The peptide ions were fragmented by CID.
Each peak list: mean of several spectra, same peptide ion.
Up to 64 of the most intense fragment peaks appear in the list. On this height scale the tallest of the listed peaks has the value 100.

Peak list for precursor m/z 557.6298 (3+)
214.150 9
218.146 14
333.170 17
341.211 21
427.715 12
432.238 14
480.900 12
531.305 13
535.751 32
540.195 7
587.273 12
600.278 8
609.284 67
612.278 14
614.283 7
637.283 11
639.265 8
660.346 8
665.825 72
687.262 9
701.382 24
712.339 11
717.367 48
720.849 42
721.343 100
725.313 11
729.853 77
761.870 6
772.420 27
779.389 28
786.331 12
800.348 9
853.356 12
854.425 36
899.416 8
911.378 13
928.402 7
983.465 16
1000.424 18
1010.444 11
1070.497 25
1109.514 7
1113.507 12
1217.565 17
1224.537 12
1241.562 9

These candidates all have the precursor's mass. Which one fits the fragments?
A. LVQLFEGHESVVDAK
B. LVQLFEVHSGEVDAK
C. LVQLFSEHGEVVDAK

Candidate C: LVQLFSEHGEVVDAK. For the b and y ions, the match counts are 12 for A, 11 for B and 17 for C.

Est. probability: 99%
Explained peaks: y13-NH3²⁺ = 721.343 | y13²⁺ = 729.853 | y12²⁺ = 665.825 | y11²⁺ = 609.284 | y7 = 717.367 | y13-H2O²⁺ = 720.849 | y8 = 854.425 | y10²⁺ = 535.751 | y14²⁺ = 779.389 | y10 = 1070.497 | b3 = 341.211 | y3 = 333.170 | y11 = 1217.565 | y9 = 983.465 | y2 = 218.146 | y4 = 432.238 | y5 = 531.305 | y8²⁺ = 427.715 | y6 = 660.346 | y11-H2O²⁺ = 600.278